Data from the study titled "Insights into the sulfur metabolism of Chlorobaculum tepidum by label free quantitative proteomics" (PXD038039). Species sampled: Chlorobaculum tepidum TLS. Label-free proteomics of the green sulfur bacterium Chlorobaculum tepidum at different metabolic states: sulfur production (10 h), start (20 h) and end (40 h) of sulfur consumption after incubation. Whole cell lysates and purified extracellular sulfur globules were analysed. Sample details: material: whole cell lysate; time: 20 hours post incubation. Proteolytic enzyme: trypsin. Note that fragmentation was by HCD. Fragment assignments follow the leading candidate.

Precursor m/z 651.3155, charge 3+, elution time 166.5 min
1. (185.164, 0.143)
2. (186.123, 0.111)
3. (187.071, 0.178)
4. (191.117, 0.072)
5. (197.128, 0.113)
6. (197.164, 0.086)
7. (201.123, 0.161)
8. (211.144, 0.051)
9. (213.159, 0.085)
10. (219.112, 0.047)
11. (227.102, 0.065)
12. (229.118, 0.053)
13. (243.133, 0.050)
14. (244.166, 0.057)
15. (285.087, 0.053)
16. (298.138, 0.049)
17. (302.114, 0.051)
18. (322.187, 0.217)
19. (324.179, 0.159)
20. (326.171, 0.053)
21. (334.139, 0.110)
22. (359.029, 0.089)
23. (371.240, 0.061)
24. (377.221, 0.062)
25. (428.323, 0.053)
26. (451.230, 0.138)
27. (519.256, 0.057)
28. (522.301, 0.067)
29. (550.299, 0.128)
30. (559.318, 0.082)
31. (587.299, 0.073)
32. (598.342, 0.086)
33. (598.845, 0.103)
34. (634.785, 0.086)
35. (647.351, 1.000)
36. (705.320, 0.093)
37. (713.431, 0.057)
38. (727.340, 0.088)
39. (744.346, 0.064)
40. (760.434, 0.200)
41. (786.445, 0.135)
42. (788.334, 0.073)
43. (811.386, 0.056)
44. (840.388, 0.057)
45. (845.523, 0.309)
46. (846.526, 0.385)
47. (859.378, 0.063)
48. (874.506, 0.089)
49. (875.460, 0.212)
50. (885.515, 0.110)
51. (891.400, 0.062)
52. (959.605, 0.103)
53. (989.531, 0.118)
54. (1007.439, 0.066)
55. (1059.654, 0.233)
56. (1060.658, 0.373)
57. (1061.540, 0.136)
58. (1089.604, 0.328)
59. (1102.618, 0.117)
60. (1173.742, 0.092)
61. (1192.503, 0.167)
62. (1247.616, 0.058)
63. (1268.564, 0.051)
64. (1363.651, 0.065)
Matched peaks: y2 +FR 322.19; y3 +E 451.23; y4 +V 550.30; y5 +P 647.35; y5^2 324.18; y6 +L 760.43; y7 +D 875.46; y8 +W 1061.54; y9 +W 1247.62; b2 +GE 187.07; b3 +F 334.14; b7 705.32; b8 +W 891.40; b10 +WD 1192.50; internal DLP 326.17
Top hit: GEFAGKDWWDLPVEFR
How sure: high, 99%
Modified residues: none | Elemental formula: C93H126N22O25 | Precursor error: -0.9 ppm | Bond coverage: 10 of 15 | Protein match: DsrK protein (dsrK, Q8KAC0) | Residues: 26-41 | Taxon: Chlorobaculum tepidum | Measured neutral mass: 1950.925 Da | Residues whose order the peaks leave open: G1-E2, A4-D7, F15-R16